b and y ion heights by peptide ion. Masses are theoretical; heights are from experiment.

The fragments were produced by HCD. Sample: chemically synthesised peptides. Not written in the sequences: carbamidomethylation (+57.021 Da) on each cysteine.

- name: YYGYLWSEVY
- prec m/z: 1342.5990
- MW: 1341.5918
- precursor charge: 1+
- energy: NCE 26
mz | relative abundance | Ion
182.081 | 3 | y1+
281.150 | 4 | y2+
327.134 | 8 | b2+
384.155 | 32 | b3+
410.192 | 5 | y3+
547.219 | 30 | b4+
660.303 | 61 | b5+
683.304 | 81 | y5+
796.388 | 13 | y6+
846.382 | 100 | b6+
933.414 | 33 | b7+
1016.472 | 11 | y8+
1062.457 | 70 | b8+
1161.525 | 85 | b9+
1179.536 | 2 | y9+

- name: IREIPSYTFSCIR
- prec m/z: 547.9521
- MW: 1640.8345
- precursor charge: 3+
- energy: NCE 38
mz | relative abundance | Ion
175.119 | 33 | y1+
270.192 | 8 | b2+
288.203 | 9 | y2+
305.190 | 1 | b5++
341.671 | 1 | y5++
399.235 | 29 | b3+
448.234 | 21 | y3+
512.319 | 58 | b4+
535.266 | 100 | y4+
609.372 | 2 | b5+
682.334 | 77 | y5+
696.404 | 60 | b6+
783.382 | 50 | y6+
859.467 | 21 | b7+
946.445 | 9 | y7+
960.515 | 6 | b8+
1033.477 | 6 | y8+

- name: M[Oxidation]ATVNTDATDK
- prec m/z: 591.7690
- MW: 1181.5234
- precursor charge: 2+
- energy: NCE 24
mz | relative abundance | Ion
147.113 | 4 | y1+
219.080 | 100 | b2+
262.140 | 7 | y2+
320.127 | 27 | b3+
363.187 | 8 | y3+
382.675 | 1 | y7++
419.196 | 9 | b4+
432.209 | 1 | y8++
434.225 | 12 | y4+
482.733 | 4 | y9++
533.239 | 5 | b5+
549.251 | 11 | y5+
634.286 | 2 | b6+
650.299 | 19 | y6+
749.313 | 3 | b7+
764.342 | 66 | y7+
820.351 | 1 | b8+
863.411 | 52 | y8+
921.398 | 1 | b9+
964.458 | 75 | y9+
1035.495 | 10 | y10+

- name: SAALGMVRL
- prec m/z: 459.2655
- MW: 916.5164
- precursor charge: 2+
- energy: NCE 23
mz | relative abundance | Ion
132.102 | 18 | y1+
159.076 | 28 | b2+
230.114 | 49 | b3+
288.203 | 1 | y2+
343.198 | 11 | b4+
344.712 | 6 | y6++
380.231 | 9 | y7++
387.271 | 7 | y3+
400.219 | 2 | b5+
518.312 | 11 | y4+
575.333 | 100 | y5+
688.417 | 36 | y6+
759.455 | 36 | y7+

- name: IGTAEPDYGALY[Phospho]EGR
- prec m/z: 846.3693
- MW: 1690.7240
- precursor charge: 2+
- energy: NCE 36
mz | relative abundance | Ion
171.113 | 10 | b2+
175.119 | 5 | y1+
232.140 | 16 | y2+
272.160 | 14 | b3+
343.198 | 3 | b4+
361.183 | 7 | y3+
472.240 | 3 | b5+
604.213 | 14 | y4+
610.753 | 11 | y10++
717.297 | 17 | y5+
788.334 | 13 | y6+
845.355 | 40 | y7+
1008.419 | 61 | y8+
1123.446 | 17 | y9+
1220.498 | 100 | y10+
1331.556 | 10 | b12+
1349.541 | 1 | y11+
1420.578 | 3 | y12+

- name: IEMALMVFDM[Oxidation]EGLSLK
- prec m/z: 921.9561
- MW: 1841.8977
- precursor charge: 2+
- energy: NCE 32
mz | relative abundance | Ion
147.113 | 14 | y1+
243.134 | 100 | b2+
260.197 | 9 | y2+
347.229 | 34 | y3+
374.174 | 43 | b3+
445.212 | 53 | b4+
460.313 | 8 | y4+
517.334 | 29 | y5+
558.296 | 14 | b5+
646.377 | 12 | y6+
689.336 | 9 | b6+
788.404 | 3 | b7+
793.412 | 17 | y7+
908.439 | 21 | y8+
1055.508 | 57 | y9+
1154.576 | 44 | y10+
1285.617 | 41 | y11+
1398.701 | 15 | y12+
1469.738 | 8 | y13+
1600.778 | 4 | y14+

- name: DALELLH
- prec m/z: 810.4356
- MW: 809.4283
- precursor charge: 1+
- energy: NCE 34
mz | relative abundance | Ion
156.077 | 100 | y1+
187.071 | 12 | b2+
269.161 | 67 | y2+
300.155 | 36 | b3+
382.245 | 19 | y3+
429.198 | 80 | b4+
511.287 | 8 | y4+
542.282 | 38 | b5+
624.372 | 3 | y5+
655.366 | 6 | b6+

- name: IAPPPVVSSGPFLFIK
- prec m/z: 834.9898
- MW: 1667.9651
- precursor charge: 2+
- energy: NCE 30
mz | relative abundance | Ion
147.113 | 3 | y1+
185.128 | 2 | b2+
260.197 | 4 | y2+
407.265 | 3 | y3+
645.876 | 8 | y12++
694.403 | 52 | y13++
742.929 | 100 | y14++
821.492 | 2 | y7+
908.524 | 2 | y8+
995.556 | 6 | y9+
1094.625 | 5 | y10+
1193.693 | 1 | y11+
1290.746 | 11 | y12+
1387.798 | 6 | y13+

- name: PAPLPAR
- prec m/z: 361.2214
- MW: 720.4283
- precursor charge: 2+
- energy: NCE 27
mz | relative abundance | Ion
169.097 | 30 | b2+
175.119 | 7 | y1+
266.150 | 1 | b3+
277.176 | 33 | y5++
312.695 | 2 | y6++
343.209 | 59 | y3+
456.293 | 9 | y4+
553.346 | 100 | y5+
624.383 | 16 | y6+

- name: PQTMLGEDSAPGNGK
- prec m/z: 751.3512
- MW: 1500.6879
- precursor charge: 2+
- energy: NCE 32
mz | relative abundance | Ion
147.113 | 1 | y1+
204.134 | 6 | y2+
226.119 | 47 | b2+
318.177 | 5 | y3+
327.166 | 34 | b3+
375.199 | 5 | y4+
458.207 | 15 | b4+
472.251 | 100 | y5+
543.289 | 14 | y6+
571.291 | 7 | b5+
630.321 | 11 | y7+
745.348 | 9 | y8+
757.355 | 2 | b7+
872.382 | 4 | b8+
874.390 | 6 | y9+
931.412 | 41 | y10+
959.414 | 2 | b9+
1030.451 | 4 | b10+
1044.496 | 21 | y11+
1175.536 | 11 | y12+
1276.584 | 22 | y13+